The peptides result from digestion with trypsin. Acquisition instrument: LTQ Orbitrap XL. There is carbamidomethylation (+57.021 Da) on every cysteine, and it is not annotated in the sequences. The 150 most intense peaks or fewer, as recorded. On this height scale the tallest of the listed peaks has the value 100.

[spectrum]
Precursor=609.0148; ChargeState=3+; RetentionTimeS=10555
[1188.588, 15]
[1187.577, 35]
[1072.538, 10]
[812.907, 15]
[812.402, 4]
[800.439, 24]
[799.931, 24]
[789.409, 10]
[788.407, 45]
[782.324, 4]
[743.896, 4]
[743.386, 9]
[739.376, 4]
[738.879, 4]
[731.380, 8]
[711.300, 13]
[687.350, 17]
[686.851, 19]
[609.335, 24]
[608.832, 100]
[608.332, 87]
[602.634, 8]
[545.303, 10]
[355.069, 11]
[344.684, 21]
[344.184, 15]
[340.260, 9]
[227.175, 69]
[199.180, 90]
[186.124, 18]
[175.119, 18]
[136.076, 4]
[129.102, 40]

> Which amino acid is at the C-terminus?
R (arginine).

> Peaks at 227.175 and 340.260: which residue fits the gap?
A gap of 113.085 fits leucine or isoleucine (L/I), residue mass 113.084.

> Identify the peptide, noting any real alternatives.
ILLLGKDGQVGWELQR
Confidence in the match: secure

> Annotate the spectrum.
- y1, 175.119
- y4, 545.303
- y5, 731.380
- y6, 788.407
- y9, 1072.538
- y10, 1187.577
- y12(2+), 686.851
- y13(2+), 743.386
- y14(2+), 799.931
- b2, 227.175
- b3, 340.260
- a2, 199.180
- int GK, 186.124
- y12(2+) iso1, 687.350
- y6 iso1, 789.409
- y14(2+) iso1, 800.439
- y10 iso1, 1188.588

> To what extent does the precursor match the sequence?
Expected m/z 609.0159; deviation -1.7 ppm.